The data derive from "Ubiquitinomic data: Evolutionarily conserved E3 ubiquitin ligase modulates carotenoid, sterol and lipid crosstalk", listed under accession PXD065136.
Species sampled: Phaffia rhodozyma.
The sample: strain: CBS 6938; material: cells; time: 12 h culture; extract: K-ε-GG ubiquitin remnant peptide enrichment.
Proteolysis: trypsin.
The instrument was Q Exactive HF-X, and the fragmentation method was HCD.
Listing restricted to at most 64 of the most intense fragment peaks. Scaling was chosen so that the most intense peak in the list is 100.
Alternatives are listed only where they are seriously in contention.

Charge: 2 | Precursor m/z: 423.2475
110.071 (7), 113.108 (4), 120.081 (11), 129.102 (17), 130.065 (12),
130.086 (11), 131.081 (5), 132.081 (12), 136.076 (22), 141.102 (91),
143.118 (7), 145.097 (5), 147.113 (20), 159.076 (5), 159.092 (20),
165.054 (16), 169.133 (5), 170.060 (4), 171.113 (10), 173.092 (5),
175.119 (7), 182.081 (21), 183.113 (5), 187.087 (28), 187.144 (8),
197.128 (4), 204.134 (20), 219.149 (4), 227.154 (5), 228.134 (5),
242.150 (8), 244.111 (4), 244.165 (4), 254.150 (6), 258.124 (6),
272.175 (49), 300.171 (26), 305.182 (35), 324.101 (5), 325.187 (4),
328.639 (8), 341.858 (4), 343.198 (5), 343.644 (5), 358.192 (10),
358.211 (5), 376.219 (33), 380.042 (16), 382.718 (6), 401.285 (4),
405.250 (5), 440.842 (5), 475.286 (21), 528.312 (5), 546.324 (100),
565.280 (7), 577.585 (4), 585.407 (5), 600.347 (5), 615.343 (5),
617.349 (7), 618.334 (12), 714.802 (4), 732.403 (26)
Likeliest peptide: LWAVATGK, 99%
Explained intensity: 53%
Source protein: Eukaryotic translation initiation factor 3 subunit I (TIF34, A0A0F7SN73)
Taxon: Phaffia rhodozyma
Observed mass: 844.480 Da
Annotation:
* 129.102 = y1-H2O
* 130.086 = y1-NH3
* 131.081 = internal-TG-CO
* 143.118 = internal-AV-CO
* 145.097 = internal-AT-CO
* 147.113 = y1
* 159.076 = internal-TG
* 159.092 = imm. W
* 171.113 = internal-AV
* 173.092 = internal-AT
* 204.134 = y2
* 242.150 = internal-AVA
* 258.124 = internal-WA
* 272.175 = a2
* 300.171 = b2
* 305.182 = y3
* 343.198 = internal-AVAT
* 358.192 = y7-NH3²⁺
* 358.211 = y4-H2O
* 376.219 = y4
* 475.286 = y5
* 528.312 = y6-H2O
* 546.324 = y6
* 732.403 = y7